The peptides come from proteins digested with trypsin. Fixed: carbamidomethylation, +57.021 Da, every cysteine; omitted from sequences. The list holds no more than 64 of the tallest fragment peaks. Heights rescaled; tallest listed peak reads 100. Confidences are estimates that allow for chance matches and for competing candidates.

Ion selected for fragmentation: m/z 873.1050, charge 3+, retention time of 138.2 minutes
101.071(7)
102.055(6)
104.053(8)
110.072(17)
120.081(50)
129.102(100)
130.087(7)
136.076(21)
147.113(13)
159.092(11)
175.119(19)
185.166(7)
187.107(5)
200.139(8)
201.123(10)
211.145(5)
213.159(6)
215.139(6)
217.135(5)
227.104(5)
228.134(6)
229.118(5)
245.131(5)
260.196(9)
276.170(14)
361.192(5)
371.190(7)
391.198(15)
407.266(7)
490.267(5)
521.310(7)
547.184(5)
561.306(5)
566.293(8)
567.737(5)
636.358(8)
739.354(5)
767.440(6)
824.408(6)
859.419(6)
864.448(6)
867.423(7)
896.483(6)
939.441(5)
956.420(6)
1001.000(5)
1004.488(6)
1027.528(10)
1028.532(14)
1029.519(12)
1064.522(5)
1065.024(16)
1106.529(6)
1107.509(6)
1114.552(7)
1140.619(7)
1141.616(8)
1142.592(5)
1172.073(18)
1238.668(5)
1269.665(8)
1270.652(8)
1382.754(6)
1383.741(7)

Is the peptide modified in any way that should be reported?
None to report.

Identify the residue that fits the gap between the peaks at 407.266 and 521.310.
They sit 114.044 apart, and that matches asparagine (N) (residue mass 114.043).

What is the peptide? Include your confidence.
FKDVAGCEEAKLEIMEFVNFLK
How sure: 0.99

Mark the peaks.
102.055,immonium E
104.053,immonium M
120.081,immonium F
129.102,y1-H2O
130.087,y1-NH3
147.113,y1
228.134,VAG internal
260.196,y2
276.170,b2
391.198,b3
407.266,y3
490.267,b4
521.310,y4
561.306,b5
739.354,b13²⁺
767.440,y6
867.423,p-NH3³⁺
896.483,y7
1027.528,y8
1064.522,y18²⁺
1140.619,y9
1141.616,y9 iso1
1269.665,y10
1382.754,y11

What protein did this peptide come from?
Mitochondrial inner membrane m-AAA protease component AFG3L2 (Afg3l2, Q8JZQ2), residues 306 to 327.

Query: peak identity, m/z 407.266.
Peak at m/z 407.266, assigned y3: the last 3 residues (FLK), charge 1+.

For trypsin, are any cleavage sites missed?
2, after K2 and K11.

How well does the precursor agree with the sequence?
That is an error of -1.4 ppm, since the calculated m/z is 873.1062.